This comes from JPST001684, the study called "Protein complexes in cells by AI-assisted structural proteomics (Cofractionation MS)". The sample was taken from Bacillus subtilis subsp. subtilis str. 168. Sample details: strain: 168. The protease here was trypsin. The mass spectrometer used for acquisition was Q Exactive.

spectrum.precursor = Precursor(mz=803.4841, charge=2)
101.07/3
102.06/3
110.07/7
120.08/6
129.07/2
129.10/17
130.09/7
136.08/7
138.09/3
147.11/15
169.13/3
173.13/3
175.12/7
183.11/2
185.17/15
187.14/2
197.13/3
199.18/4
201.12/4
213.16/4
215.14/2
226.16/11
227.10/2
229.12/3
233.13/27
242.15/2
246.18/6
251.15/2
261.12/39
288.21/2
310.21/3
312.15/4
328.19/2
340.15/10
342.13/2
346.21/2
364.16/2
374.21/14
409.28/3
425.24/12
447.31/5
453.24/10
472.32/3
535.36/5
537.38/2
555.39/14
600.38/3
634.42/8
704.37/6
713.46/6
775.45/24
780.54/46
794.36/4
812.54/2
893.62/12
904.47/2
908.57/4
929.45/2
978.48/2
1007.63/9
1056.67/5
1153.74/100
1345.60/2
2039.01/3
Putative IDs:
  (pyro)-QDLIPYLPKPVLVK, 99%
Modified residues: cyclisation to pyroglutamate on the N-terminus
Chemical formula: C79H128N16O19
Matched intensity: 73%
Backbone bonds with an ion: 7 of 13
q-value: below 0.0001
Protein: Probable glycine dehydrogenase (decarboxylating) subunit 2 (gcvPB, P54377)
Measured neutral mass: 1604.954 Da
Stretches of unproven order: Q1-L3, P5-Y6, P8-K9, P10-L12
Interpreted peaks:
y1	147.11
y2	246.18
y5	555.39
y7	780.54
y8	893.62
y8^2+	447.31
y10	1153.74
b3	340.15
b4	453.24
y1-H2O	129.10
y1-NH3	130.09
a3	312.15
a4	425.24
int(PV-CO)	169.13
int(VL-CO)	185.17
int(PV)	197.13
int(DL-CO)	201.12
int(VL)	213.16
int(PK)	226.16
int(DL)	229.12
int(PY-CO)	233.13
int(PY)	261.12
int(PVL)	310.21
int(IPY)	374.21
int(PKPVL)	535.36
imm(Q)	101.07
imm(Y)	136.08